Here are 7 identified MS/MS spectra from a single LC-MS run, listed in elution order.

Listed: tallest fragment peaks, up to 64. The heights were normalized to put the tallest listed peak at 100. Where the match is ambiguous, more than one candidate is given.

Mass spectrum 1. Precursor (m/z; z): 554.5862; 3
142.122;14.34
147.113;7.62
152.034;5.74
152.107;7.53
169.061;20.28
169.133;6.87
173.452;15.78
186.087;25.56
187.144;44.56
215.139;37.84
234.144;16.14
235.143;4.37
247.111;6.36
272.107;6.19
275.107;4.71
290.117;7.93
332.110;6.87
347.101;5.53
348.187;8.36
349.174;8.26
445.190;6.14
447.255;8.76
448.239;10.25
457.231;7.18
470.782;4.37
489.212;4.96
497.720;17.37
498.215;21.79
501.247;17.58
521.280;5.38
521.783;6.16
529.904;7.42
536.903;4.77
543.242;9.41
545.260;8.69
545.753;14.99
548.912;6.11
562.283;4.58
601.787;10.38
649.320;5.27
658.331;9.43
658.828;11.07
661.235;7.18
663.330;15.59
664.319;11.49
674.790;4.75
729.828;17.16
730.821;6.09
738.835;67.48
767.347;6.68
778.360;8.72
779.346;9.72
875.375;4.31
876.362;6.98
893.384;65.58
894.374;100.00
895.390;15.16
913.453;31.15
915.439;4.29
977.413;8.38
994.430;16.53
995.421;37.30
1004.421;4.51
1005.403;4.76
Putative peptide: GQC[+58.0055]LC[+58.0055]KPGSVKC[+58.0055]HK - highly likely, 90%
Explained peaks: 147.113 [y1], 445.190 [y3], 913.453 [y8], 457.231 [y8²⁺], 521.280 [y9²⁺], 601.787 [y10²⁺], 658.331 [y11²⁺], 738.835 [y12²⁺], 186.087 [b2], 347.101 [b3], 649.320 [y11-H2O²⁺], 729.828 [y12-H2O²⁺], 169.061 [b2-NH3], 548.912 [precursor-NH3³⁺], 521.783 [y9²⁺ 13C], 658.828 [y11²⁺ 13C]

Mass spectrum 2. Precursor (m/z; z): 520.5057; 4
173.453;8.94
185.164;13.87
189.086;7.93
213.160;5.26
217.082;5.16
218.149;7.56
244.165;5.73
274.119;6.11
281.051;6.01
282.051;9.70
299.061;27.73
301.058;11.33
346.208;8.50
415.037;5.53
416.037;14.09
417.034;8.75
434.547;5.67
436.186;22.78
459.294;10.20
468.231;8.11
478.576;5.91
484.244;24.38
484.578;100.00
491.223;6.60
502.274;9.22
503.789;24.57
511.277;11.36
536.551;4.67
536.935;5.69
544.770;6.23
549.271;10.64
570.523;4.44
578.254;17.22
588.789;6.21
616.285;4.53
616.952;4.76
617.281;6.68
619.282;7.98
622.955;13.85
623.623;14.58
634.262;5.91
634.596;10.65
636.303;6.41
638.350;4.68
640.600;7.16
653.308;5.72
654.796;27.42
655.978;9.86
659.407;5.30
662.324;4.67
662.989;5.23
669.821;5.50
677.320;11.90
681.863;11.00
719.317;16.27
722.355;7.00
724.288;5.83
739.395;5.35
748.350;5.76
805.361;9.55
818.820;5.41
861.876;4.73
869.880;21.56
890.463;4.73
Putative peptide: IVKETAEATRDNDSLGC[+58.0055]AK - highly likely, 90%
Explained peaks: 218.149 [y2], 436.186 [y4], 549.271 [y5], 636.303 [y6], 619.282 [y11²⁺], 654.796 [y12²⁺], 719.317 [y13²⁺], 805.361 [y15²⁺], 869.880 [y16²⁺], 622.955 [y17³⁺], 655.978 [y18³⁺], 213.160 [b2], 722.355 [b13²⁺], 185.164 [a2]

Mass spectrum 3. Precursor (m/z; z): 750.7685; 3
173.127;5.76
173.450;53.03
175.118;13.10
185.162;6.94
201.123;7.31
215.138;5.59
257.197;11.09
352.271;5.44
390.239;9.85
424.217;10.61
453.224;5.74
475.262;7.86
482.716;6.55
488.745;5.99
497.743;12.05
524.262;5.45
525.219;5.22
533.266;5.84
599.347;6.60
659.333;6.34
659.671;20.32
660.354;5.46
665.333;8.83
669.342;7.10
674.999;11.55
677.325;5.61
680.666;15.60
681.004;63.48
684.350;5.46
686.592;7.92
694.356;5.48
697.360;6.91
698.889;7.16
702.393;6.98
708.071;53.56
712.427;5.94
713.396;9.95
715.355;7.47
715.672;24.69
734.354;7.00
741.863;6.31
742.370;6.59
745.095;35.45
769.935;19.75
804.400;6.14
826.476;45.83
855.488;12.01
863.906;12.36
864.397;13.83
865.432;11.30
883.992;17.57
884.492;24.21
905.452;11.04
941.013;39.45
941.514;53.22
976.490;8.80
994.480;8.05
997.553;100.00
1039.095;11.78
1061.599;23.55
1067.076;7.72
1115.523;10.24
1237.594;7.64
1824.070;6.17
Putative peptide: KKLNDILAANTGRPIEVIER - highly likely, 90%
Modified residues: none; Molecular formula: C98H172N30O30
Explained peaks: 175.118 [y1], 855.488 [y7], 713.396 [y13²⁺], 769.935 [y14²⁺], 826.476 [y15²⁺], 883.992 [y16²⁺], 941.013 [y17²⁺], 997.553 [y18²⁺], 1061.599 [y19²⁺], 708.071 [y19³⁺], 257.197 [b2], 599.347 [b5], 712.427 [b6], 352.271 [b3-H2O], 745.095 [precursor-NH3³⁺], 884.492 [y16²⁺ 13C], 941.514 [y17²⁺ 13C]

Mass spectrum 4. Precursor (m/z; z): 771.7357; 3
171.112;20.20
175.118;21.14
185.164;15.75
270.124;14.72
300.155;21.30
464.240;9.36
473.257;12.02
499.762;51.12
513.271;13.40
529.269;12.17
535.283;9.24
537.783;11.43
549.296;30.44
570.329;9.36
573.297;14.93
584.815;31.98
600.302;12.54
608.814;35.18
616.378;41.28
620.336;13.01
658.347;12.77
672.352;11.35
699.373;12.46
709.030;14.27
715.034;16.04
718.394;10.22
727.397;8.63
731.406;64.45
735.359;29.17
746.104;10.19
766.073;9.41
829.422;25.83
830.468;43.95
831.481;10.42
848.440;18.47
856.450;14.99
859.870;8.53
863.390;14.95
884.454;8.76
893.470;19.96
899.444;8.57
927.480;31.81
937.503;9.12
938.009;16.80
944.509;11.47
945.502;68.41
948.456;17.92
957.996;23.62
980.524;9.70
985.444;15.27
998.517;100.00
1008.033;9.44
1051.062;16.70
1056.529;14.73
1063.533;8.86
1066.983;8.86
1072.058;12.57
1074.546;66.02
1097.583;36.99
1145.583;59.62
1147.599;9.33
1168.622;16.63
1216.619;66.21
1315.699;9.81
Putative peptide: GIEVEKAEAAVAAEDVDAELKR - almost certain, 99%
Modified residues: none; Molecular formula: C98H165N27O37; Taxon: Enterocloster citroniae
Explained peaks: 175.118 [y1], 616.378 [y5], 731.406 [y6], 830.468 [y7], 945.502 [y8], 473.257 [y8²⁺], 1074.546 [y9], 537.783 [y9²⁺], 1145.583 [y10], 573.297 [y10²⁺], 1216.619 [y11], 608.814 [y11²⁺], 1315.699 [y12], 658.347 [y12²⁺], 829.422 [y16²⁺], 893.470 [y17²⁺], 957.996 [y18²⁺], 1072.058 [y20²⁺], 715.034 [y20³⁺], 171.112 [b2], 300.155 [b3], 727.397 [b7], 856.450 [b8], 927.480 [b9], 464.240 [b9²⁺], 998.517 [b10], 499.762 [b10²⁺], 1097.583 [b11], 549.296 [b11²⁺], 1168.622 [b12], 584.815 [b12²⁺], 620.336 [b13²⁺], 1056.529 [y9-H2O], 529.269 [y9-NH3²⁺], 600.302 [y11-NH3²⁺], 884.454 [y17-H2O²⁺], 1063.533 [y20-NH3²⁺], 766.073 [precursor-NH3³⁺]

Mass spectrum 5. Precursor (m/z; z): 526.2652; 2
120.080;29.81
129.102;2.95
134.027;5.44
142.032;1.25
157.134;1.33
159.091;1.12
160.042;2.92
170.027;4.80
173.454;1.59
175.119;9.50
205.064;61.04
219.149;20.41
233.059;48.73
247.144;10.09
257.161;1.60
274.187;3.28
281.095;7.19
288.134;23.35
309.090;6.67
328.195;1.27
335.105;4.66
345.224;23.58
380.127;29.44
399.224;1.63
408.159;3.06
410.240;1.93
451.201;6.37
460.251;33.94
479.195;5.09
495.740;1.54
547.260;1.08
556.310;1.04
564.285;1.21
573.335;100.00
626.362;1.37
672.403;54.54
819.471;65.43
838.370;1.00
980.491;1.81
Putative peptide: AC[+58.0055]FVLDAVR - highly likely, 90%
Taxon: Enterocloster hominis
Explained peaks: 175.119 [y1], 274.187 [y2], 345.224 [y3], 460.251 [y4], 573.335 [y5], 672.403 [y6], 819.471 [y7], 410.240 [y7²⁺], 980.491 [y8], 233.059 [b2], 380.127 [b3], 479.195 [b4], 257.161 [y2-NH3], 328.195 [y3-NH3], 556.310 [y5-NH3], 205.064 [a2], 451.201 [a4], 219.149 [internal FV-CO], 247.144 [internal FV], 281.095 [internal C[+58.0055]F-CO], 309.090 [internal C[+58.0055]F], 399.224 [internal VLDA], 408.159 [internal C[+58.0055]FV], 120.080 [F immonium]

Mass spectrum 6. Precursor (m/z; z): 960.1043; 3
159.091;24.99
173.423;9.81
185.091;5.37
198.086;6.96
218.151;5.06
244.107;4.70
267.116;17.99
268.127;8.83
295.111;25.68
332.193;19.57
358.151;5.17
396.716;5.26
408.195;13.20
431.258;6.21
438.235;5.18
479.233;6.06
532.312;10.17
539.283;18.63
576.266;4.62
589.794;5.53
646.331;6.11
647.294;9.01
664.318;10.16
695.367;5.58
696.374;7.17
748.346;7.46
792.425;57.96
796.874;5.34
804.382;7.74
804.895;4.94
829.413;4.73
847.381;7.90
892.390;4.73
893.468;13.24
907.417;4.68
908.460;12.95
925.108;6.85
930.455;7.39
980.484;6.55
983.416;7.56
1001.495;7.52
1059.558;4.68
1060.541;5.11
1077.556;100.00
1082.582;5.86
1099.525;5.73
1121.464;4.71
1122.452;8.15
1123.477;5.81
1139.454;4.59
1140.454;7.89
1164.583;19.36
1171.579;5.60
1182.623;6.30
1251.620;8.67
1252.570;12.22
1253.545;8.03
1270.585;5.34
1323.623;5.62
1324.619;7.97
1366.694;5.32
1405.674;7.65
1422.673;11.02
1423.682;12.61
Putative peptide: MYIANATGC[+58.0055]SSIWGNSSPSTPYTVNAK - highly likely, 90%
Taxon: Enterocloster hominis
Explained peaks: 218.151 [y2], 332.193 [y3], 431.258 [y4], 532.312 [y5], 695.367 [y6], 792.425 [y7], 396.716 [y7²⁺], 893.468 [y8], 1077.556 [y10], 539.283 [y10²⁺], 1164.583 [y11], 1251.620 [y12], 1422.673 [y14], 804.895 [y15²⁺], 295.111 [b2], 408.195 [b3], 479.233 [b4], 664.318 [b6], 983.416 [b9], 438.235 [y8-H2O²⁺], 1059.558 [y10-H2O], 1060.541 [y10-NH3], 1405.674 [y14-NH3], 647.294 [b6-NH3], 748.346 [b7-NH3], 804.382 [b8-H2O], 1139.454 [b11-H2O], 1140.454 [b11-NH3], 267.116 [a2], 185.091 [internal SP], 244.107 [internal WG], 358.151 [internal WGN], 159.091 [W immonium], 1423.682 [y14 13C]

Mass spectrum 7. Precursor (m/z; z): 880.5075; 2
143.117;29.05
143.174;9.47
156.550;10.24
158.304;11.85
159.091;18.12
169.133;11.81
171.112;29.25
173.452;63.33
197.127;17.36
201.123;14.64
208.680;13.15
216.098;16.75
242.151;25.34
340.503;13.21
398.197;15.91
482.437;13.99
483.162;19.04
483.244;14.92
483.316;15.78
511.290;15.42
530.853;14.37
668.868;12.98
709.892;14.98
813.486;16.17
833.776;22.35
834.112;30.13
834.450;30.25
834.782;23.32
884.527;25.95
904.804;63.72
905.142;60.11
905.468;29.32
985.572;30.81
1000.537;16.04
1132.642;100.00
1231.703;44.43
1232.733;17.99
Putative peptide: TNVTLVFTAAQALLAAR - highly likely, 90%
Modified residues: none; Molecular formula: C79H134N22O23
Explained peaks: 813.486 [y8], 884.527 [y9], 985.572 [y10], 1132.642 [y11], 1231.703 [y12], 216.098 [b2], 398.197 [b4-H2O], 511.290 [b5-H2O], 1000.537 [b10-H2O]

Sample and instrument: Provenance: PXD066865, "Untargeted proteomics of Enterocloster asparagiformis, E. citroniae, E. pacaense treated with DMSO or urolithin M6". Anaerobic cultures treated 4 h with 50 µM urolithin M6 or DMSO; cells pelleted, PBS-washed, sonicated in Tris/NaCl lysis buffer with protease inhibitors; soluble proteins analysed by untargeted LC-MS/MS on an Orbitrap Fusion. Conditions of this sample: material: cell lysate; treatment: vehicle (DMSO); time: 4 h. The proteins underwent trypsin digestion. The measurements were made on Orbitrap Fusion.